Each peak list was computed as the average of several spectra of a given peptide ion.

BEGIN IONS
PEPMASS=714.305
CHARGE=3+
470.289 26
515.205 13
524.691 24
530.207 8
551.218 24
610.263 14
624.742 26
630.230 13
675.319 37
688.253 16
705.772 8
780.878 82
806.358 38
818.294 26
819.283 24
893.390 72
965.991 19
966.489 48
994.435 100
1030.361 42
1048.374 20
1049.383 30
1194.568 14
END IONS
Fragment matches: y6 = 675.32, y7 = 806.36, y8 = 893.39, y9 = 994.44, y11 = 1194.57, b6 = 515.21, b7 = 630.23, b9 = 818.29, b11 = 1048.37, b11-H2O = 1030.36
Shortlist:
1. PSGTGDDGMETVTSMDAINDK [0.90]
Elemental formula: C84H137N23O38S2
Monoisotopic mass: 2139.8936 Da
Matched intensity: 52%
Cleavages seen: 9 of 20

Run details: The sample derives from Zea mays. The data were collected using CID fragmentation.